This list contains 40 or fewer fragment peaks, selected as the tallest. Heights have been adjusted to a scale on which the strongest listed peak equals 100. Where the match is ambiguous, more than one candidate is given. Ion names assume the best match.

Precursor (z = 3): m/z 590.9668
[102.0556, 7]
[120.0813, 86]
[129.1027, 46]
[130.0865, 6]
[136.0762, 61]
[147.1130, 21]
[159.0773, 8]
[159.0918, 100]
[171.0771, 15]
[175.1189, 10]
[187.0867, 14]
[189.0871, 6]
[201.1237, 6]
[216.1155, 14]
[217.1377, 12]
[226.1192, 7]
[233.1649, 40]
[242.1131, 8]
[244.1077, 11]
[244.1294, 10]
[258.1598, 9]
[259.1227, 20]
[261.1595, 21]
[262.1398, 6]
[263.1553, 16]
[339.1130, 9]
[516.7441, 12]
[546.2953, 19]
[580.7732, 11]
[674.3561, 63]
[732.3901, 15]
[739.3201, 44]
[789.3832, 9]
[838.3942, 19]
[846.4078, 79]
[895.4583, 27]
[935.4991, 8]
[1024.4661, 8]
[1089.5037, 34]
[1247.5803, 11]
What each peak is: 102.06 (imm E), 120.08 (imm F), 129.10 (y1-H2O), 130.09 (y1-NH3), 136.08 (imm Y), 147.11 (y1), 189.09 (y3++), 244.13 (y2-H2O), 258.16 (b2-H2O), 262.14 (y2)
First choice: FKEATEAYEVLIDDK - weak, 60%
Likely interfering peptide: FIDKIDYITSAGWGDGAGGREK/4 at m/z 589.80, with 261.16 (b2), 546.30 (y5), 674.36 (y7), 732.39 (b6), 789.38 (y8), 846.41 (y9), 895.46 (b7), 1089.50 (y11), 1247.58 (y13)

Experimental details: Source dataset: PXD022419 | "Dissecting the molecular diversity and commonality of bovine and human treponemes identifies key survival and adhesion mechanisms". The sample was digested using trypsin. Note that the instrument was Q Exactive.